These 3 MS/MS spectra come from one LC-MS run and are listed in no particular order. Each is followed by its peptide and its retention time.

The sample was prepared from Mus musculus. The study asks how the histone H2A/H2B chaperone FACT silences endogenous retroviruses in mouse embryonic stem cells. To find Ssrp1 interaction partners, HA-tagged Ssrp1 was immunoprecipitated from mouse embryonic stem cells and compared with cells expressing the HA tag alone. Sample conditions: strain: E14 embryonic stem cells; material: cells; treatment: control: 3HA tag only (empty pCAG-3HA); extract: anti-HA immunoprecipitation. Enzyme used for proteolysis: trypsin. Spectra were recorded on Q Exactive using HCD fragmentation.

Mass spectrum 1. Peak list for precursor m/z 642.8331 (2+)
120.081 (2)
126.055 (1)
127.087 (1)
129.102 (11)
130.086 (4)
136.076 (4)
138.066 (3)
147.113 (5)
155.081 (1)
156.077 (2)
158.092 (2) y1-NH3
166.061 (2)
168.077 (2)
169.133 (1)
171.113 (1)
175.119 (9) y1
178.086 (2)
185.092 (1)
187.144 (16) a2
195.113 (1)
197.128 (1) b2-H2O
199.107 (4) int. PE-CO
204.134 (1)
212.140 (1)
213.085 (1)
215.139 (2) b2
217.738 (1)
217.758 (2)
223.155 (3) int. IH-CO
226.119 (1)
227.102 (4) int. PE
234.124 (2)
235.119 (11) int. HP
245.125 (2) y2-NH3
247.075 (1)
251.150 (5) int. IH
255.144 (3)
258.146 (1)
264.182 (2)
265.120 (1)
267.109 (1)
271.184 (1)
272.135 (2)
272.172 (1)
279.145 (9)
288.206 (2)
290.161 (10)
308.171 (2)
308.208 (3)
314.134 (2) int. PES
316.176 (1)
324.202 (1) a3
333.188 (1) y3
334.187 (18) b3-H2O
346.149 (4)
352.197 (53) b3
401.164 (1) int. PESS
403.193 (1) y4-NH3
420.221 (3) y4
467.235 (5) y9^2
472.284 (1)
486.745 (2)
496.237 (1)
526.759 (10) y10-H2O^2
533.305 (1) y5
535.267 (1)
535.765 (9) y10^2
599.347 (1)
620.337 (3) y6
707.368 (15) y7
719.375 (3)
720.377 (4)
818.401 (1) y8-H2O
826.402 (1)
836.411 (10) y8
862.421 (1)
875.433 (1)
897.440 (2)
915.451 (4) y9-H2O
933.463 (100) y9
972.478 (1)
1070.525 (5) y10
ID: TIHPESSISASR
Confidence: 99%
Eluted at 13.1 min

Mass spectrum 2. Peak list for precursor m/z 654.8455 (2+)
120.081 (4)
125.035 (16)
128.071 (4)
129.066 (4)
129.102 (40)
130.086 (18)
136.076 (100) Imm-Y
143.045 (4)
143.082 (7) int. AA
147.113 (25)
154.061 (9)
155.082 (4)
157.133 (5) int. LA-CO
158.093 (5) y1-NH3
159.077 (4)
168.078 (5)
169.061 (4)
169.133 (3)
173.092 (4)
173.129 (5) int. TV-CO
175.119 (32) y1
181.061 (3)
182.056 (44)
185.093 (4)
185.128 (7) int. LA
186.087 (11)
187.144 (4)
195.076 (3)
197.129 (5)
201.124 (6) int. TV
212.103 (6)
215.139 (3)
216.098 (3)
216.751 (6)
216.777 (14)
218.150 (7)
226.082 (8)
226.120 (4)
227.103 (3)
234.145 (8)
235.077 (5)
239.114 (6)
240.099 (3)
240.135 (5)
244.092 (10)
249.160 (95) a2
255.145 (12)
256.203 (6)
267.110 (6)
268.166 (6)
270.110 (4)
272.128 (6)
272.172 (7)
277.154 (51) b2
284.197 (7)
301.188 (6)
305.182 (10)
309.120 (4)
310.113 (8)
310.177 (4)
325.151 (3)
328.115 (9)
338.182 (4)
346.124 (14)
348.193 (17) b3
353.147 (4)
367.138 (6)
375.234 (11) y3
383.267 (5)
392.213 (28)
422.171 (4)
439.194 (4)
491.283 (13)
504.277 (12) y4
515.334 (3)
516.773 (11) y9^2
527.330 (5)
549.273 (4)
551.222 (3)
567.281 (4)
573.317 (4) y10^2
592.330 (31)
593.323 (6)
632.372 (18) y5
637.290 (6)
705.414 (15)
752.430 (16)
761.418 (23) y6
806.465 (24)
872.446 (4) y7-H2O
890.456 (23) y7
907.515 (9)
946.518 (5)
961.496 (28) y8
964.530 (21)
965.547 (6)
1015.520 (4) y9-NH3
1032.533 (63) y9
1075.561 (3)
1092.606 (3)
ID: YLAAEEKETVR
Confidence: 99%
Eluted at 13.5 min

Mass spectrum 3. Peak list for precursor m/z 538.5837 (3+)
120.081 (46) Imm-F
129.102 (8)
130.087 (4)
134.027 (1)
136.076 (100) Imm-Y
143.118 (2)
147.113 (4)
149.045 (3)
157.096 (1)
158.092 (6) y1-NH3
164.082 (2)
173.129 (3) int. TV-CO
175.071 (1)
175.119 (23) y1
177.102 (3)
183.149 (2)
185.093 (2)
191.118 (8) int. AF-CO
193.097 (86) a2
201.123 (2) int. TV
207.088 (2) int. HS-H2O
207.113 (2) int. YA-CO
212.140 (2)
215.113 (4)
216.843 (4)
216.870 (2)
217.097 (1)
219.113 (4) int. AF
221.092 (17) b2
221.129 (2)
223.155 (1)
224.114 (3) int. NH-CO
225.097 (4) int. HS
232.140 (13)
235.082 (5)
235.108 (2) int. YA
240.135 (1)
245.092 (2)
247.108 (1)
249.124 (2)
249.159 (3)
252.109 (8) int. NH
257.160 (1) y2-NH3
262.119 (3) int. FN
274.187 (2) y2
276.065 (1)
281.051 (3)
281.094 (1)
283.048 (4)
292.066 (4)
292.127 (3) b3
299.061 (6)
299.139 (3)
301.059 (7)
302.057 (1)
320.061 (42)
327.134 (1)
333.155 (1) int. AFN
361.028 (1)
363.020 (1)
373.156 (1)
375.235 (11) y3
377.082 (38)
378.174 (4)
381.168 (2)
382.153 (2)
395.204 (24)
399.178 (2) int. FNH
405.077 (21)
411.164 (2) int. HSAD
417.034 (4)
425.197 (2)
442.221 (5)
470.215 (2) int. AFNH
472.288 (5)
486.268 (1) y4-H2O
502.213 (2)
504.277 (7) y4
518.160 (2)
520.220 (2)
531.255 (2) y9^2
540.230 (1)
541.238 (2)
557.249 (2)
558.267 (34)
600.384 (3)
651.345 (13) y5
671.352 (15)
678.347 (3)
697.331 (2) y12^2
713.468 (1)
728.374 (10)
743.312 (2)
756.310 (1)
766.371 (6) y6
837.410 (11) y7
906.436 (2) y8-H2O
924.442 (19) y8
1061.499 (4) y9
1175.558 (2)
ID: GYAFNHSADFETVR
Confidence: 99%
Eluted at 20.3 min